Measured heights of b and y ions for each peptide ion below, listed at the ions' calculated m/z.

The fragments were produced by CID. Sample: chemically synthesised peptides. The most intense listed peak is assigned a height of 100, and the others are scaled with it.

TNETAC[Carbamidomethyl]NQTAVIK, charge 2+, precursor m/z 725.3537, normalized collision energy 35
(933.4822, 100) y8
(1004.5193, 76) y9
(1105.5670, 66) y10
(617.8085, 40) y11^2
(773.4516, 40) y7
(1190.5106, 30) b11
(260.1969, 26) y2
(1303.5947, 26) b12
(359.2653, 23) y3
(531.3501, 23) y5
(1234.6096, 22) y11
(659.4086, 19) y6
(345.1405, 18) b3
(430.3024, 18) y4
(517.2253, 17) b5
(1091.4423, 14) b10
(446.1881, 13) b4
(677.2559, 9) b6
(216.0979, 8) b2
(919.3574, 7) b8
(1020.4051, 7) b9
(791.2988, 5) b7
(553.2872, 4) y10^2
(674.8299, 3) y12^2
(467.2448, 3) y8^2
(502.7633, 3) y9^2
(387.2294, 1) y7^2
(330.2080, 1) y6^2
(1348.6526, 1) y12

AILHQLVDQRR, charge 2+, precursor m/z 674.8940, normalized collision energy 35
(890.5094, 100) b8
(459.2786, 81) y3
(563.3300, 27) b5
(1174.6691, 22) b10
(775.4825, 19) b7
(526.2914, 19) y8^2
(582.8334, 17) y9^2
(574.3056, 15) y4
(435.2714, 14) b4
(639.3755, 4) y10^2
(587.8382, 4) b10^2
(1018.5680, 4) b9
(786.4581, 4) y6
(914.5167, 3) y7
(676.4141, 3) b6
(457.7620, 2) y7^2
(1051.5756, 2) y8
(298.2125, 1) b3
(331.2201, 1) y2
(388.2449, 1) b7^2
(337.1906, 1) y5^2
(1164.6597, 1) y9
(282.1686, 1) b5^2

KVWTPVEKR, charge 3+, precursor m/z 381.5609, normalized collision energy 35
(507.7902, 100) y8^2
(458.2560, 62) y7^2
(432.2565, 33) y3
(314.6925, 30) y5^2
(628.3777, 26) y5
(303.2139, 13) y2
(515.2977, 12) b4
(365.2163, 12) y6^2
(729.4254, 9) y6
(531.3250, 6) y4
(175.1190, 5) y1
(356.2130, 5) b6^2
(228.1707, 4) b2
(258.1525, 3) b4^2
(306.6788, 3) b5^2
(414.2500, 3) b3
(207.6286, 3) b3^2
(612.3504, 2) b5
(840.4614, 2) b7
(152.1106, 1) y2^2
(216.6319, 1) y3^2
(711.4188, 1) b6
(266.1661, 1) y4^2
(420.7343, 1) b7^2

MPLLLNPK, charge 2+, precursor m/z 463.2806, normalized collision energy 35
(397.7604, 100) y7^2
(794.5134, 52) y7
(697.4607, 38) y6
(471.2926, 25) y4
(584.3766, 23) y5
(455.2686, 19) b4
(342.1846, 14) b3
(358.2085, 9) y3
(244.1656, 6) y2
(349.2340, 6) y6^2
(229.1005, 5) b2
(568.3527, 5) b5
(682.3956, 3) b6
(147.1128, 1) y1
(779.4484, 1) b7
(292.6920, 1) y5^2

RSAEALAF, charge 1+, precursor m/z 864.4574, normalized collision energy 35
(699.3784, 100) b7
(444.2201, 52) b4
(628.3413, 25) b6
(515.2573, 14) b5
(315.1775, 6) b3
(621.3243, 2) y6
(550.2871, 1) y5
(244.1404, 1) b2
(421.2445, 1) y4
(708.3563, 1) y7
(350.2074, 1) y3

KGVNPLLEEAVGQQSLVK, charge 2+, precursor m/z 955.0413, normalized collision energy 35
(759.4359, 100) y7
(1150.6466, 86) b11
(1187.6266, 82) y11
(1510.8475, 75) y14
(929.5414, 50) y9
(722.4559, 49) b7
(1058.5841, 48) y10
(851.4985, 43) b8
(1300.7107, 41) y12
(858.5043, 33) y8
(1051.5782, 32) b10
(881.9885, 28) b17^2
(980.5411, 24) b9
(1335.7267, 20) b13
(1207.6681, 18) b12
(594.3170, 17) y11^2
(609.3719, 17) b6
(755.9274, 16) y14^2
(1463.7853, 15) b14
(446.2973, 15) y4
(1663.9014, 14) b16
(399.2350, 14) b4
(832.4543, 13) b16^2
(1550.8173, 12) b15
(732.3963, 12) b14^2
(775.9123, 12) b15^2
(1762.9697, 10) b17
(702.4145, 10) y6
(1624.8905, 9) y15
(574.3559, 9) y5
(668.3670, 8) b13^2
(890.9938, 7) y17^2
(1780.9803, 7) y17
(526.2928, 5) b10^2
(496.2878, 5) b5
(359.2653, 5) y3
(1413.7948, 4) y13
(465.2744, 4) y9^2
(812.9489, 4) y15^2
(490.7742, 3) b9^2
(707.4010, 3) y13^2
(285.1921, 3) b3
(862.4831, 3) y16^2
(604.3377, 2) b12^2
(1723.9589, 2) y16

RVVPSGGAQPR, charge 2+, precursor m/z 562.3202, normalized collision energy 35
(852.4686, 100) b9
(769.3951, 77) y8
(967.5320, 53) y10
(868.4636, 36) y9
(355.2452, 27) b3
(724.4100, 22) b8
(949.5214, 21) b10
(272.1717, 16) y2
(327.1901, 14) b7^2
(653.3729, 11) b7
(256.1768, 10) b2
(585.3104, 9) y6
(385.2012, 9) y8^2
(539.3300, 8) b5
(672.3423, 8) y7
(175.1190, 7) y1
(434.7354, 4) y9^2
(528.2889, 4) y5
(596.3515, 3) b6
(362.7086, 3) b8^2
(471.2674, 2) y4
(475.2643, 2) b10^2
(400.2303, 1) y3
(452.2980, 1) b4
(336.6748, 1) y7^2
(298.6794, 1) b6^2
(264.6481, 1) y5^2

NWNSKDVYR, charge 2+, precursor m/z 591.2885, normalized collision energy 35
(881.4476, 100) y7
(534.2671, 67) y8^2
(437.2507, 52) y3
(767.4046, 51) y6
(552.2776, 44) y4
(745.3264, 31) b6
(441.2274, 26) y7^2
(301.1295, 26) b2
(680.3726, 20) y5
(338.1823, 15) y2
(1007.4581, 14) b8
(844.3948, 9) b7
(422.7010, 9) b7^2
(415.1725, 8) b3
(175.1190, 7) y1
(502.2045, 7) b4
(504.2327, 5) b8^2
(340.6899, 4) y5^2
(630.2994, 2) b5
(384.2060, 2) y6^2
(373.1668, 1) b6^2
(1067.5269, 1) y8

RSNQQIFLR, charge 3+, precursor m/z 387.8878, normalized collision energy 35
(435.2714, 100) y3
(548.3555, 44) y4
(364.1959, 42) b6^2
(307.6539, 41) b5^2
(614.3005, 23) b5
(243.6246, 20) b4^2
(244.1404, 20) b2
(175.1190, 12) y1
(486.2419, 10) b4
(274.6814, 8) y4^2
(676.4141, 8) y5
(338.7107, 8) y5^2
(288.2030, 7) y2
(358.1833, 6) b3
(437.7301, 6) b7^2
(218.1394, 5) y3^2
(503.2774, 3) y8^2
(402.7400, 3) y6^2
(494.2722, 2) b8^2
(727.3846, 2) b6
(459.7614, 2) y7^2
(144.6051, 1) y2^2
(874.4530, 1) b7
(179.5953, 1) b3^2

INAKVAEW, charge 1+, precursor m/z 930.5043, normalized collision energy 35
(726.4145, 100) b7
(526.3348, 45) b5
(597.3719, 31) b6
(703.3774, 13) y6
(427.2664, 11) b4
(632.3402, 8) y5
(299.1714, 5) b3
(817.4203, 2) y7
(504.2453, 1) y4
(405.1768, 1) y3
(334.1397, 1) y2

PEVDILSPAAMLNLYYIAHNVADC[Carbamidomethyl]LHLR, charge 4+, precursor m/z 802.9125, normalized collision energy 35
(819.0840, 100) y21^3
(986.4965, 78) y16^2
(872.9330, 59) y14^2
(848.0946, 53) y22^3
(1228.1223, 46) y21^2
(1043.0386, 43) y17^2
(791.4014, 42) y13^2
(667.3661, 37) b6
(929.4750, 33) y15^2
(754.3981, 32) b7
(994.8491, 30) y26^3
(1108.5588, 30) y18^2
(1144.0774, 29) y19^2
(1271.6383, 27) y22^2
(993.5251, 26) b10
(739.3749, 24) y18^3
(885.7893, 24) y23^3
(326.1711, 21) b3
(698.3766, 20) y5
(884.4407, 20) y7
(1124.5657, 19) b11
(763.0540, 18) y19^3
(617.8091, 15) y10^2
(554.2820, 15) b5
(709.8697, 15) y12^2
(441.1980, 14) b4
(1179.5959, 14) y20^2
(653.3277, 12) y11^2
(813.4036, 12) y6
(1012.1770, 12) b27^3
(695.6948, 12) y17^3
(922.4880, 11) b9
(1056.5454, 10) b19^2
(1097.5520, 10) y9
(974.4824, 9) b26^3
(983.5091, 9) y8
(1392.6904, 9) b25^2
(923.4840, 8) y24^3
(527.9366, 7) y13^3
(851.4509, 7) b8
(582.2911, 7) y14^3
(549.2797, 7) y9^2
(1113.5668, 6) b20^2
(538.3460, 5) y4
(412.2085, 5) y10^3
(1305.6481, 5) y11
(1328.1803, 4) y23^2
(288.2030, 4) y2
(227.1026, 4) b2
(1256.1331, 3) b23^2
(1198.6196, 3) b22^2
(1351.6926, 3) b13
(1234.6110, 3) y10
(473.5822, 3) y12^3
(1464.7767, 3) b14
(492.2582, 3) y8^2
(425.2619, 3) y3
(1163.1011, 3) b21^2
(1037.8633, 2) y27^3
(1491.7700, 2) y26^2
(1237.6497, 2) b12
(1384.7224, 2) y24^2
(269.6766, 1) y4^2
(435.8875, 1) y11^3
(407.2054, 1) y6^2
(1418.7322, 1) y12
(366.5222, 1) y9^3

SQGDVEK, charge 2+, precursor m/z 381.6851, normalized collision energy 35
(547.2722, 100) y5
(216.0979, 37) b2
(375.2238, 23) y3
(338.1690, 8) y6^2
(490.2508, 3) y4
(147.1128, 3) y1
(616.2573, 3) b6
(276.1554, 2) y2
(487.2147, 2) b5
(274.1397, 2) y5^2
(388.1463, 2) b4
(273.1194, 2) b3
(675.3308, 1) y6

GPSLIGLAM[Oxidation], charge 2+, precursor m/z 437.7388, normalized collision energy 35
(407.1959, 100) y4
(468.2816, 84) b5
(638.3872, 52) b7
(237.0903, 48) y2
(166.0532, 32) y1
(709.4243, 26) b8
(525.3031, 25) b6
(520.2800, 22) y5
(355.1976, 20) b4
(350.1744, 12) y3
(720.3961, 2) y7
(633.3640, 2) y6
(242.1135, 1) b3
(155.0815, 1) b2
(817.4488, 1) y8